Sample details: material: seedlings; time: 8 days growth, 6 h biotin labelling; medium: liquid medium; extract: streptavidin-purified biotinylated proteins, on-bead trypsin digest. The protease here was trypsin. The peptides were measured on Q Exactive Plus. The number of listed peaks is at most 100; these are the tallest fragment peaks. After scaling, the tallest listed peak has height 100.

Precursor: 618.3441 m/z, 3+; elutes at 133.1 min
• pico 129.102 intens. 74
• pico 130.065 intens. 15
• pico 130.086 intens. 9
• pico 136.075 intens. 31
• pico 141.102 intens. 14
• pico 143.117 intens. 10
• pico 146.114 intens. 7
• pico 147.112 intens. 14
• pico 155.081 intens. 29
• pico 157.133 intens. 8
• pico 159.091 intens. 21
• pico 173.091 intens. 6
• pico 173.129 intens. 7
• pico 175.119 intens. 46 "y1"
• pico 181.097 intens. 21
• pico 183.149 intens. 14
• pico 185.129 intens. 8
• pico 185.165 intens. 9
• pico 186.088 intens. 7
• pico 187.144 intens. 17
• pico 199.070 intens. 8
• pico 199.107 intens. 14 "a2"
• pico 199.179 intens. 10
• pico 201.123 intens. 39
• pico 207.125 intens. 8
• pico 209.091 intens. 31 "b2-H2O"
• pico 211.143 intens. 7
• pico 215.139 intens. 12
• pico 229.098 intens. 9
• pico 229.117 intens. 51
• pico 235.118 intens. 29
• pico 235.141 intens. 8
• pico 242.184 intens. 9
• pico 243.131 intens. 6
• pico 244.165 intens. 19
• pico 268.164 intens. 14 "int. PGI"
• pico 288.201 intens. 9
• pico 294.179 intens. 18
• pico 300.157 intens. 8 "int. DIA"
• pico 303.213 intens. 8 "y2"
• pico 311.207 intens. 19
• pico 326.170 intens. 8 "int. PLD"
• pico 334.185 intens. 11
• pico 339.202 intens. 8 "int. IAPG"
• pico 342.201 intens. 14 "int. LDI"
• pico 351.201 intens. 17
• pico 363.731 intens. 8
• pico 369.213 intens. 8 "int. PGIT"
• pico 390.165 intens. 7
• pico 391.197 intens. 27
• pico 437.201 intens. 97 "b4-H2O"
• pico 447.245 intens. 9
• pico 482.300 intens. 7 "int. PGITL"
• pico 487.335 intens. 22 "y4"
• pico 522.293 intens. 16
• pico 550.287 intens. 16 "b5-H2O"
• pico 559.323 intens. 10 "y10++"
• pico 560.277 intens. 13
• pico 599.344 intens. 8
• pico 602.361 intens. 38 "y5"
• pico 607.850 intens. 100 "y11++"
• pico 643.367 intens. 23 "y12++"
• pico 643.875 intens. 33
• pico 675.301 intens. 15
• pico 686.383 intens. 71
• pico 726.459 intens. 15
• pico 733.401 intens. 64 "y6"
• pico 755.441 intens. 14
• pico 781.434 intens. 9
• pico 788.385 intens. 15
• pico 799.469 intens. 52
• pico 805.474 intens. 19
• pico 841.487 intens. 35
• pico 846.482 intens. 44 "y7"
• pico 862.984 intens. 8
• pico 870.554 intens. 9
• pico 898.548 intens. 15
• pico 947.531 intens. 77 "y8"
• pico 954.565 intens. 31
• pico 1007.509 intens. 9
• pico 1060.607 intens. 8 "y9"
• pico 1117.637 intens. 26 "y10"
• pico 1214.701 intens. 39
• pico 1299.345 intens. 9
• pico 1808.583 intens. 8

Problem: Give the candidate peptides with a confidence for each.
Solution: EPLDIAPGITLMDALKR
Probability correct: 0.99